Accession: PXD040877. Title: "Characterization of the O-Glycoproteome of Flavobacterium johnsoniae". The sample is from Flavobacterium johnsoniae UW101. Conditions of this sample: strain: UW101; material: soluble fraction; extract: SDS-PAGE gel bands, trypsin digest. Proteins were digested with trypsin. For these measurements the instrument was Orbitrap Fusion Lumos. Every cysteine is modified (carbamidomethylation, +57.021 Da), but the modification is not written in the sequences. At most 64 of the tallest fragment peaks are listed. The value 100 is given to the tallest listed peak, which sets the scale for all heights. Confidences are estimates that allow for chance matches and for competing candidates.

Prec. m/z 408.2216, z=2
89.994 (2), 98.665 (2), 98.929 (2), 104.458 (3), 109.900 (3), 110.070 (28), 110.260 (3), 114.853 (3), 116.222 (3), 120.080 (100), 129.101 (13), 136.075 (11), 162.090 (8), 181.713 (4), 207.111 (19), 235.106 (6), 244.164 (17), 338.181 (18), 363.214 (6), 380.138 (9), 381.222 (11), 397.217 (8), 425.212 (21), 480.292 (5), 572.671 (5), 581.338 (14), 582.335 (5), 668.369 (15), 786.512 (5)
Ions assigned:
- 110.070: imm(H)
- 120.080: imm(F)
- 129.101: y1-H2O+
- 207.111: a2+
- 235.106: b2+
- 244.164: y2+
- 338.181: internal-TVH
- 363.214: y3-H2O+
- 381.222: y3+
- 425.212: internal-STVH
- 480.292: y4+
- 581.338: y5+
- 668.369: y6+
Best match: FSTVHPK
Match confidence: 99%
Modified residues: none | Monoisotopic mass: 814.4337 Da | Matched intensity: 78% | Bond coverage: 5 of 6 | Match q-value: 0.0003 | Protein's organism: Flavobacterium johnsoniae | Observed mass: 814.429 Da | Order not shown by the fragments: P6-K7